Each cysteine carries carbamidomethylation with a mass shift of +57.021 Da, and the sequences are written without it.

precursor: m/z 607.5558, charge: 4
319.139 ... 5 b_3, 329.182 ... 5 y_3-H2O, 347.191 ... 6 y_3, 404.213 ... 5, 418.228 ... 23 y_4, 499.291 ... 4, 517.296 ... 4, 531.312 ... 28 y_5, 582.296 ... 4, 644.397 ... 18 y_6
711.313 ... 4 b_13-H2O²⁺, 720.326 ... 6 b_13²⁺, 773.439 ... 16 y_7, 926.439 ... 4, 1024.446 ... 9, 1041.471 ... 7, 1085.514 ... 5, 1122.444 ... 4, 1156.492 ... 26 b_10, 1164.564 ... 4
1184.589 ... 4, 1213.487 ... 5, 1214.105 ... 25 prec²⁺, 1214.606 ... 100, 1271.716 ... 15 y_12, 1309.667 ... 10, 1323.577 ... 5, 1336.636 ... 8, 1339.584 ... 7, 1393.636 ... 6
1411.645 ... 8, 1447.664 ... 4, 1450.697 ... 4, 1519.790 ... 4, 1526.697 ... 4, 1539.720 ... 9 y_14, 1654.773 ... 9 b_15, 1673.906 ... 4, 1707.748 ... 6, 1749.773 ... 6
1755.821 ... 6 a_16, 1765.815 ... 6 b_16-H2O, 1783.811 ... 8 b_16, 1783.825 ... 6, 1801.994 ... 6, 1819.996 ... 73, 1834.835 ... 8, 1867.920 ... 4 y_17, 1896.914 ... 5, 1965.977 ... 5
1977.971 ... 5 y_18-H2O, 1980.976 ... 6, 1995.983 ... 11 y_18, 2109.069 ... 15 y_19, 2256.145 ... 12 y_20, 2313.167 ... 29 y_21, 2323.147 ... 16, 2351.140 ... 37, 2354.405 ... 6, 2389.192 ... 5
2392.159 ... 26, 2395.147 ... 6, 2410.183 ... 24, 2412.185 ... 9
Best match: NGFIQSLKDDPSVSKEILAEAK with a calcium ion in place of two protons (+37.947 Da); the site is not settled 0.90
Protein: Immunoglobulin G-binding protein A (spa, P38507)
Location: 297-318
Species: Staphylococcus aureus
Measured neutral mass: 2426.194 Da

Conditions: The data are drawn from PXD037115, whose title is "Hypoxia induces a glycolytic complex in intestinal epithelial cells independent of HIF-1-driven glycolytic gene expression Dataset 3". Source species: Homo sapiens. Conditions of this sample: strain: Caco-2; material: cells. Protein cleavage by trypsin. Mass spectrometer: Q Exactive. Peaks come from MaxQuant's processed lists, in which most multiply charged fragments are given as 1+.